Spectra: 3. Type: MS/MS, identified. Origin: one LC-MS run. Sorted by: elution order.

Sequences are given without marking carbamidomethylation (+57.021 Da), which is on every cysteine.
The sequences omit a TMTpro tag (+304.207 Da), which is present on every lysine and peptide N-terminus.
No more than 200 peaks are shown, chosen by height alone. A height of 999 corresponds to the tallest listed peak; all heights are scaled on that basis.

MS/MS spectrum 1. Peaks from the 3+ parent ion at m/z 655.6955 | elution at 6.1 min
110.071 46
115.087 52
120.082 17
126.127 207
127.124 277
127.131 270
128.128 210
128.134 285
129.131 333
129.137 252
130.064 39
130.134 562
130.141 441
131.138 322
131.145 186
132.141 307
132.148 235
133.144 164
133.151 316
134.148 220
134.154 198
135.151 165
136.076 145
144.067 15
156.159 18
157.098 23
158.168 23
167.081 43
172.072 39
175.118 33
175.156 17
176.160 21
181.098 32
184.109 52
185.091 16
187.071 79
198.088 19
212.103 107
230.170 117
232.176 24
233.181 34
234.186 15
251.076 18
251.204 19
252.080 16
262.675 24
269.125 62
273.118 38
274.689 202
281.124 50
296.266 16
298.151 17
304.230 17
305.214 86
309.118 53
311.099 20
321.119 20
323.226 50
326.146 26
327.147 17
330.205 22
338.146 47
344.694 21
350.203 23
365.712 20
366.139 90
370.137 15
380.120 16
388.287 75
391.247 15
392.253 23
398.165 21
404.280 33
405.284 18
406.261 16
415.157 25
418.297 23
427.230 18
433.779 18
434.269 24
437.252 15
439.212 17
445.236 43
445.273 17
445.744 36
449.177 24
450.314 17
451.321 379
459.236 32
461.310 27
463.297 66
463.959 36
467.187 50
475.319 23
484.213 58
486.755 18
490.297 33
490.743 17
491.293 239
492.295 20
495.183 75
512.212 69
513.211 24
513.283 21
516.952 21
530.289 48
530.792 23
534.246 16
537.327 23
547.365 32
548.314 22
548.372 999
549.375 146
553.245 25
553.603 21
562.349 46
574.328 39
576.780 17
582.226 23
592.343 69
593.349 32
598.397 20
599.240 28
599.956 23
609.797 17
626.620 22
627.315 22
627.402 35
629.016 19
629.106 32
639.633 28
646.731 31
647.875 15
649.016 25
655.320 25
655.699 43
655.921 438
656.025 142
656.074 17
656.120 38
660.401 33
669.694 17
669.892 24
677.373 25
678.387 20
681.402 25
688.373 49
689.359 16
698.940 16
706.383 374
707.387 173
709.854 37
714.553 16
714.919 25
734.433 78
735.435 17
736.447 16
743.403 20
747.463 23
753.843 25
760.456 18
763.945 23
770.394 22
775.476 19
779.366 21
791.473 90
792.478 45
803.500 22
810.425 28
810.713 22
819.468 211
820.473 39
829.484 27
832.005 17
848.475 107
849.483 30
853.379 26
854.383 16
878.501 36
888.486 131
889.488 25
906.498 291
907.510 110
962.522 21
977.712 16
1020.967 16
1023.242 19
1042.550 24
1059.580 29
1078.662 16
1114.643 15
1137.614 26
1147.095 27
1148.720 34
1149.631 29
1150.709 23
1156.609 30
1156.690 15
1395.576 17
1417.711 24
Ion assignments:
- 451.321: y1 +K
- 548.372: y2 +P
- 274.689: y2²⁺
- 734.433: y4 +GE
- 791.473: y5 +G
- 848.475: y6 +G
- 962.522: y7 +N
- 1059.580: y8 +P
- 530.289: y8²⁺
- 491.293: b1 +W
- 592.343: b2 +T
- 706.383: b3 +N
- 819.468: b4 +L
- 906.498: b5 +S
- 1417.711: b11
- 660.401: y3-NH3
- 330.205: y3-H2O²⁺
- 1042.550: y8-NH3
- 574.328: b2-H2O
- 688.373: b3-H2O
- 689.359: b3-NH3
- 888.486: b5-H2O
- 1156.609: b8-H2O
- 463.297: a1
- 678.387: a3
- 878.501: a5
- 157.098: int SP-CO
- 167.081: int SP-H2O
- 172.072: int NG
- 184.109: int PN-CO
- 185.091: int SP
- 187.071: int GE
- 212.103: int PN
- 269.125: int PNG
- 326.146: int PNGG
- 512.212: int PNGGGE
- 305.214: tag ion
- 126.127: reporter ion
- 127.124: reporter ion
- 127.131: reporter ion
- 128.128: reporter ion
- 128.134: reporter ion
- 129.131: reporter ion
- 129.137: reporter ion
- 130.134: reporter ion
- 130.141: reporter ion
- 131.138: reporter ion
- 131.145: reporter ion
- 132.141: reporter ion
- 132.148: reporter ion
- 133.144: reporter ion
- 133.151: reporter ion
- 134.148: reporter ion
- 134.154: reporter ion
- 135.151: reporter ion
- 492.295: b1 isotope
- 513.211: int PNGGGE isotope
- 530.792: y8²⁺ isotope
- 549.375: y2 isotope
- 593.349: b2 isotope
- 707.387: b3 isotope
- 735.435: y4 isotope
- 792.478: y5 isotope
- 820.473: b4 isotope
- 849.483: y6 isotope
- 889.488: b5-H2O isotope
Match: WTNLSPNGGGEPK, probability 99%
Modified residues: only the fixed ones
Formula: C75[13C]14H139N19[15N]4O26
Specificity: one end was not made by the enzyme

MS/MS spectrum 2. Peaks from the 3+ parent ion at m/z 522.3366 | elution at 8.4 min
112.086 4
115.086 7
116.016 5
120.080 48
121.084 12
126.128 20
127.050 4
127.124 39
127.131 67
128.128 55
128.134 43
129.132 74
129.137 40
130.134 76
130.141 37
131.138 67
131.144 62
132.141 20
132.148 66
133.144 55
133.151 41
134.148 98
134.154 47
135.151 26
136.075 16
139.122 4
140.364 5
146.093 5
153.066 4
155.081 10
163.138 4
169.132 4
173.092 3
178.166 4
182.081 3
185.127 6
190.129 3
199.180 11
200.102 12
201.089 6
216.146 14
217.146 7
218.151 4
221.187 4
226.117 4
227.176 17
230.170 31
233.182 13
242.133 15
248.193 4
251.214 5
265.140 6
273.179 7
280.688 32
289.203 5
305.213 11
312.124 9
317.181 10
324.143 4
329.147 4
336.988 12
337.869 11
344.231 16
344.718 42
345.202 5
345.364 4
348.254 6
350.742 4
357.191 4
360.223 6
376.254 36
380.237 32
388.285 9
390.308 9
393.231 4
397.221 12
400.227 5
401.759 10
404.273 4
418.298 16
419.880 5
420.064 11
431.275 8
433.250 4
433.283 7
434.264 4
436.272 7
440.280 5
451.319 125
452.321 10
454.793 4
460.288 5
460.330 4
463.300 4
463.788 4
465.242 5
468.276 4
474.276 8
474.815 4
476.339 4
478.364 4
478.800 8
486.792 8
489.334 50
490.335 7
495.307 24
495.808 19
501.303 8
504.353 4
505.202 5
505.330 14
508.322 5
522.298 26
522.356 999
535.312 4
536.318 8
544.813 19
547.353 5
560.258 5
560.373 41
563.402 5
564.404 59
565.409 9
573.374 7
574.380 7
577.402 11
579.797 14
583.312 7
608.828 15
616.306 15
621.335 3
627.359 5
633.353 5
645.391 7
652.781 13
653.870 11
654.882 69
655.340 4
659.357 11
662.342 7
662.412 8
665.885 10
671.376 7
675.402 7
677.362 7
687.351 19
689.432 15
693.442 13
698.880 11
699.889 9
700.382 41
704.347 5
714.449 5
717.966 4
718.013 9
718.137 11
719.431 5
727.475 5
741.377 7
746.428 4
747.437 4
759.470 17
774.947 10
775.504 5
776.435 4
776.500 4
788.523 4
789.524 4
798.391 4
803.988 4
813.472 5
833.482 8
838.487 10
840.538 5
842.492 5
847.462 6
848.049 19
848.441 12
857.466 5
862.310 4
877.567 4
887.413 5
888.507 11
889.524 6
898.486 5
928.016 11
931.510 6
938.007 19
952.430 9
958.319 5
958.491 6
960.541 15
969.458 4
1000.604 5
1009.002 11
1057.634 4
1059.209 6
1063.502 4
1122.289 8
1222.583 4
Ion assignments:
- 451.319: y1 +K
- 564.404: y2 +L
- 877.567: y5 +AEL
- 376.254: b1 +A
- 489.334: b2 +L
- 560.373: b3 +A
- 759.470: b5 +QA
- 888.507: b6 +E
- 788.523: y4-H2O
- 348.254: a1
- 329.147: int QAE
- 305.213: tag ion
- 126.128: reporter ion
- 127.124: reporter ion
- 127.131: reporter ion
- 128.128: reporter ion
- 128.134: reporter ion
- 129.132: reporter ion
- 129.137: reporter ion
- 130.134: reporter ion
- 130.141: reporter ion
- 131.138: reporter ion
- 131.144: reporter ion
- 132.141: reporter ion
- 132.148: reporter ion
- 133.144: reporter ion
- 133.151: reporter ion
- 134.148: reporter ion
- 134.154: reporter ion
- 135.151: reporter ion
- 452.321: y1 isotope
- 490.335: b2 isotope
- 565.409: y2 isotope
Match: ALAQAELLK, probability 99%
Modified residues: only the fixed ones
Formula: C59[13C]14H127N13[15N]4O19
Specificity: one end was not made by the enzyme

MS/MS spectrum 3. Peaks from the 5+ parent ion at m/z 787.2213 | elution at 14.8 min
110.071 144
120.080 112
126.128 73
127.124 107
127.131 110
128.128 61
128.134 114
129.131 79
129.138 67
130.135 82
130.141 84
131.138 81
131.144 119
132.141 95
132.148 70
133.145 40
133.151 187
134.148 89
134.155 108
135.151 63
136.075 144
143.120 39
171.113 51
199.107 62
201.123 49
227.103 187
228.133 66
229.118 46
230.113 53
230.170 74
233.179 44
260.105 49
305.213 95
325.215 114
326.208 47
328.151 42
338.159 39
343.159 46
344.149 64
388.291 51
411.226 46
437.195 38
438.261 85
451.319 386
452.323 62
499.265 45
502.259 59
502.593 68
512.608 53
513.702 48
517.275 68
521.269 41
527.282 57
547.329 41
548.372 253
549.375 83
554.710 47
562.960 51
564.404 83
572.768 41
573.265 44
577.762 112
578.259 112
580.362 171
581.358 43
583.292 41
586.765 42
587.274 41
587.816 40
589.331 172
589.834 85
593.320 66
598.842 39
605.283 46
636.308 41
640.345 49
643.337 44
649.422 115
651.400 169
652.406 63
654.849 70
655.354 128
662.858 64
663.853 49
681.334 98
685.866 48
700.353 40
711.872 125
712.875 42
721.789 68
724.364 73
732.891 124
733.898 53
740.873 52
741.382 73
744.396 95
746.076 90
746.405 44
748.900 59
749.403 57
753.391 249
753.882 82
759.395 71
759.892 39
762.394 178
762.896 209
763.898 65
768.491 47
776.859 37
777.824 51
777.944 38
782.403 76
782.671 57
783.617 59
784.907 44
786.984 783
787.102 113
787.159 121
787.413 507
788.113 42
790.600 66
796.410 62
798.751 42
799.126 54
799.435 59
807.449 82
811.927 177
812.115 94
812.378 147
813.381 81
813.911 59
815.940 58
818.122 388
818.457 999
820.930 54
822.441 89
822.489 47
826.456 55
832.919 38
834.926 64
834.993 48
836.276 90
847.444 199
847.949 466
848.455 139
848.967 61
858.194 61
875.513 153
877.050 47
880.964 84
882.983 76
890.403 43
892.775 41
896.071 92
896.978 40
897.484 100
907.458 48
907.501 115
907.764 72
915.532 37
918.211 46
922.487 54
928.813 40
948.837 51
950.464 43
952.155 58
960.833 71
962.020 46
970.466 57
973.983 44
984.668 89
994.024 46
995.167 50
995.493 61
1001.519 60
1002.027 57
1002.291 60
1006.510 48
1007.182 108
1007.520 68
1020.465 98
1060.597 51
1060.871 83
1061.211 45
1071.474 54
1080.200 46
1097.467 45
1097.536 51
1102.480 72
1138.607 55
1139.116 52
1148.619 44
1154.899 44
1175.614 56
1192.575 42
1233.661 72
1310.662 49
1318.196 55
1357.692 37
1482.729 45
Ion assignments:
- 451.319: y1 +K
- 580.362: y2 +E
- 651.400: y3 +A
- 1060.597: y6 +FYV
- 962.020: y14²⁺
- 589.331: b7²⁺
- 654.849: b8²⁺ +M
- 711.872: b9²⁺ +N
- 762.394: b10²⁺ +T
- 811.927: b11²⁺ +V
- 847.444: b12²⁺ +A
- 896.978: b13²⁺ +V
- 1006.510: b24³⁺
- 1060.871: b25³⁺ +Y
- 753.391: b10-H2O²⁺
- 753.882: b10-NH3²⁺
- 110.071: Imm-H
- 120.080: Imm-F
- 136.075: Imm-Y
- 305.213: tag ion
- 126.128: reporter ion
- 127.124: reporter ion
- 127.131: reporter ion
- 128.128: reporter ion
- 128.134: reporter ion
- 129.131: reporter ion
- 129.138: reporter ion
- 130.135: reporter ion
- 130.141: reporter ion
- 131.138: reporter ion
- 131.144: reporter ion
- 132.141: reporter ion
- 132.148: reporter ion
- 133.145: reporter ion
- 133.151: reporter ion
- 134.148: reporter ion
- 134.155: reporter ion
- 135.151: reporter ion
- 452.323: y1 isotope
- 589.834: b7²⁺ isotope
- 652.406: y3 isotope
- 655.354: b8²⁺ isotope
- 762.896: b10²⁺ isotope
- 847.949: b12²⁺ isotope
- 848.455: b12²⁺ 2nd isotope
- 897.484: b13²⁺ isotope
- 1061.211: b25³⁺ isotope
Match: YRPDLIDMNTVAVQSNLANLEHAFYVAEK as its M+2 isotope, probability 85%; alternatively another sequence or form, probability 15%
Modified residues: only the fixed ones
Formula: C164[13C]14H279N41[15N]4O52S

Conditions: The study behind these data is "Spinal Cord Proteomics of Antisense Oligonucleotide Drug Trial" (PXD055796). The sample material stems from Homo sapiens. Sample conditions: run type: fraction series; material: spinal cord tissue; extract: high-pH reversed-phase peptide fraction; fraction: 05. Peptides were generated by digestion with trypsin. The spectra come from Orbitrap Astral, and fragmentation was by HCD.